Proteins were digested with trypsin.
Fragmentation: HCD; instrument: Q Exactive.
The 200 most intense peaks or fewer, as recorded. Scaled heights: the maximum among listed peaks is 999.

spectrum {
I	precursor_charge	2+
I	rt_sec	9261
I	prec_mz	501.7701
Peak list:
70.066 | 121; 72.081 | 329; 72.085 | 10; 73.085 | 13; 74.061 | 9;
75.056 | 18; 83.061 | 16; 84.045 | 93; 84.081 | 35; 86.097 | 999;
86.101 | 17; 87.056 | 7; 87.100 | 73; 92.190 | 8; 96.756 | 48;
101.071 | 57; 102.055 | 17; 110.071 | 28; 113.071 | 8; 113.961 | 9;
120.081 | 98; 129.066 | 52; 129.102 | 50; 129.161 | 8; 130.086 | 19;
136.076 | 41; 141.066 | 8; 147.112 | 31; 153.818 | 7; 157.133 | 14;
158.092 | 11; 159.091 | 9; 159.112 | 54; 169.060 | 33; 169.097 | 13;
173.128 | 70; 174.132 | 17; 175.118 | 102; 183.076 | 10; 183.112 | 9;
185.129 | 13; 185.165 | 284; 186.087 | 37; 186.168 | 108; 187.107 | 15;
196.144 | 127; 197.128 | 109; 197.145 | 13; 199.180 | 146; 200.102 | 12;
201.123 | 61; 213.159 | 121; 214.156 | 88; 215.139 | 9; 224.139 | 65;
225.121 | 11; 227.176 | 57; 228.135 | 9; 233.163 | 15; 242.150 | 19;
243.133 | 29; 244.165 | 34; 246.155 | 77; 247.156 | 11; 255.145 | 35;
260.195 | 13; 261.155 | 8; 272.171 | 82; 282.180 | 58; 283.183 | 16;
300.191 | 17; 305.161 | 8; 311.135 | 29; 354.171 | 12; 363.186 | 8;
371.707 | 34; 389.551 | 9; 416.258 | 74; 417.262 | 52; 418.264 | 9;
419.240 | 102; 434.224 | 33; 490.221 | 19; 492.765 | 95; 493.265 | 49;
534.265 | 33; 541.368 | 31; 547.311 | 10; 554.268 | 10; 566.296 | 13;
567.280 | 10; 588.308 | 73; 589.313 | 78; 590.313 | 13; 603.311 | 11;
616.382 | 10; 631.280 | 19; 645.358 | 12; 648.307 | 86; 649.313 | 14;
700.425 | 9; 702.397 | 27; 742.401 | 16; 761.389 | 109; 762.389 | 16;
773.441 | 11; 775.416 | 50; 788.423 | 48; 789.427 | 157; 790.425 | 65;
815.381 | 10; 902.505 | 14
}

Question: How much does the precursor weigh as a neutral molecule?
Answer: The value is 1001.526 Da, the product of (m/z − 1.00728) and 2.

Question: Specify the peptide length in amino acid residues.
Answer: Length: 8 residues.

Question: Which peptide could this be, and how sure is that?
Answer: QILNDFPR
P(correct): 99%
Other contenders: none in contention

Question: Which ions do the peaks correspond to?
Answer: 175.118 (y1); 272.171 (y2); 419.240 (y3); 534.265 (y4); 648.307 (y5); 761.389 (y6); 242.150 (b2); 158.092 (y1-NH3); 255.145 (y2-NH3); 631.280 (y5-NH3); 224.139 (b2-H2O); 225.121 (b2-NH3); 566.296 (b5-H2O); 567.280 (b5-NH3); 101.071 (a1); 214.156 (a2); 492.765 (precursor-H2O^2); 199.180 (IL-CO internal); 227.176 (IL internal); 228.135 (LN internal); 70.066 (imm. P); 84.045 (imm. Q-NH3); 86.097 (imm. L/I); 87.056 (imm. N); 120.081 (imm. F); 87.100 (imm. L/I 13C); 493.265 (precursor-H2O^2 13C); 649.313 (y5 13C); 762.389 (y6 13C)
Looks chimeric with: VLSIGDGIAR (2+, m/z 500.79): 213.159 (b2); 246.155 (y2); 300.191 (b3); 416.258 (y4); 588.308 (y6); 788.423 (y8)